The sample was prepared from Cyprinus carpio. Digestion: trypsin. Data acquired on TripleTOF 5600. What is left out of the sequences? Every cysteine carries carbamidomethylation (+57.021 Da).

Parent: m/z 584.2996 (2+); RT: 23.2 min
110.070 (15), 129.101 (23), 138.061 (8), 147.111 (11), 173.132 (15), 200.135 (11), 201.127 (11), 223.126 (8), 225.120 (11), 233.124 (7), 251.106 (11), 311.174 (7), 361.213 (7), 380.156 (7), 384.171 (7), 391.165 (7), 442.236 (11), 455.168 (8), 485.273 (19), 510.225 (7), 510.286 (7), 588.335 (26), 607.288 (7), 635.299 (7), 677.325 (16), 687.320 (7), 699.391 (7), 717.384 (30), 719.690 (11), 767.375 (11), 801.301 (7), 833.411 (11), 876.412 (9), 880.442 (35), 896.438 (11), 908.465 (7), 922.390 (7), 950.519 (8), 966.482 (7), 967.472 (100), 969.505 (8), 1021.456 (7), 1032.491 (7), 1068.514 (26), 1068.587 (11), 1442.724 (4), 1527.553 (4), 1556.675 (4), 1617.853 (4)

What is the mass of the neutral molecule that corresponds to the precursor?
In daltons, 1166.585, from (m/z − 1.00728) × 2.

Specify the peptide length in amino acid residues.
It has 10 residues.

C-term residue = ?
That is lysine (K).

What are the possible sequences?
VTSYENIDVK - very strong, 99%

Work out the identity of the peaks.
- y8, 967.472
- y7, 880.442
- y6, 717.384
- y5, 588.335
- y9, 1068.514
- y1-18, 129.101
- y1, 147.111
- b2, 201.127
- y3, 361.213